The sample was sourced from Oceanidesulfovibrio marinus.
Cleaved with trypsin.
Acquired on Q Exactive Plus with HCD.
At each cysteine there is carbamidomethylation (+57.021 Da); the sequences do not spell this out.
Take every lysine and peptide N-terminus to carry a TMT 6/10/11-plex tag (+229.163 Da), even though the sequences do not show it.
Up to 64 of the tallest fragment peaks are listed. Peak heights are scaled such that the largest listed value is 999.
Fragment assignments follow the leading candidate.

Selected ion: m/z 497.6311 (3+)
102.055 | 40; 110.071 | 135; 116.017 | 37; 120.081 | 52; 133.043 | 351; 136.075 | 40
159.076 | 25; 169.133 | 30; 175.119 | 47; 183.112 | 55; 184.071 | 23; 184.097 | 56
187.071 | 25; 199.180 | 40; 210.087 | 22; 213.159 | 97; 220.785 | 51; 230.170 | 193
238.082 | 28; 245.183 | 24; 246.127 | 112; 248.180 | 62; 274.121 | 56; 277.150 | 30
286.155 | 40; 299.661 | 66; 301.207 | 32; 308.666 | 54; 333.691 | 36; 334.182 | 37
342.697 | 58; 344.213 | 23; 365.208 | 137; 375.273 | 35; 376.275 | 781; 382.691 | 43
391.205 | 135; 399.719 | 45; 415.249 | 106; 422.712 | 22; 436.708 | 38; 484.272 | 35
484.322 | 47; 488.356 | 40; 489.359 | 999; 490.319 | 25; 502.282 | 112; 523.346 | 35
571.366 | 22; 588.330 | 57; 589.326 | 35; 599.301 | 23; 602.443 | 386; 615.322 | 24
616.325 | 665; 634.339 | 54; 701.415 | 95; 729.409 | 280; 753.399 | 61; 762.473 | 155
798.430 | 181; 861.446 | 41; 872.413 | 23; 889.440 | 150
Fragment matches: 376.275 y1, 489.359 y2, 245.183 y2^2, 602.443 y3, 762.473 y4, 301.207 b1, 415.249 b2, 502.282 b3, 616.325 b4, 729.409 b5, 889.440 b6, 484.272 b3-H2O, 599.301 b4-NH3, 872.413 b6-NH3, 588.330 a4, 701.415 a5, 861.446 a6, 246.127 internal LC-CO, 274.121 internal LC, 133.043 Imm-C(cam), 230.170 intact tag
Top candidate: ANSNLCILK (0.99)
Mods: only the fixed ones
Molecular formula: C59[13C]8H117N15[15N]2O18S
Calculated mass: 1489.8692 Da
Precursor mass error: +1.5 ppm
Bonds covered: 8 of 8
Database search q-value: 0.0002
Protein: Diaminopimelate decarboxylase (lysA, A0ABX6NBZ9)
Neutral mass: 1489.871 Da